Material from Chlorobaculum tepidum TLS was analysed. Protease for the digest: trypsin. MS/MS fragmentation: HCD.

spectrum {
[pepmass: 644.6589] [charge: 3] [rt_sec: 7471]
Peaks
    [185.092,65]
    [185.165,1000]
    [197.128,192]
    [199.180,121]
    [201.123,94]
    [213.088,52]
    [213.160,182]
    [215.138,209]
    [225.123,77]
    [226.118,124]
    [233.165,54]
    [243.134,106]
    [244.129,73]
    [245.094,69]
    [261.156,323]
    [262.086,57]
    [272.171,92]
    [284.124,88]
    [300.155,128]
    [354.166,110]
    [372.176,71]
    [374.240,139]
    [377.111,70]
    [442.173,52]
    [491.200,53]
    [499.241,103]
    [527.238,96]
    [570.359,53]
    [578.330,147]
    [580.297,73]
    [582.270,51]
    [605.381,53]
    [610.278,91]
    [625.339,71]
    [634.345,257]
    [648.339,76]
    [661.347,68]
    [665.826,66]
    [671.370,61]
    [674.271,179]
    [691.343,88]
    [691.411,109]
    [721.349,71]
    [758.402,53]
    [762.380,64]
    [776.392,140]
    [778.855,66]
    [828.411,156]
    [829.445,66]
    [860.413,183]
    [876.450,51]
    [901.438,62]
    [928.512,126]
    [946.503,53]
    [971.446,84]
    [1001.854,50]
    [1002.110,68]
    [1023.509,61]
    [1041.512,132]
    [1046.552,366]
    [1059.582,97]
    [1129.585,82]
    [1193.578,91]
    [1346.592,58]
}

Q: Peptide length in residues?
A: The peptide has 16 residues.

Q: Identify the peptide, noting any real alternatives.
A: VIFNQHM(ox)PEEIGFINK
Estimated probability: 99%

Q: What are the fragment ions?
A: 185.17 (a2) | 213.16 (b2) | 244.13 (y2-NH3) | 261.16 (y2) | 300.16 (internal EIG) | 354.17 (internal EEI-H2O) | 372.18 (internal EEI) | 374.24 (y3) | 527.24 (internal FNQH) | 578.33 (y5) | 665.83 (y11++) | 691.41 (y6) | 721.35 (y12-NH3++) | 828.41 (y14-CH4SO++) | 860.41 (y14++) | 1046.55 (y9) | 1129.59 (y10-CH4SO) | 1193.58 (y10)

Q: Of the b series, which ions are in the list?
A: b2.

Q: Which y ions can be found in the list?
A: y2, y3, y5, y6, y9, y10, y11 and y14.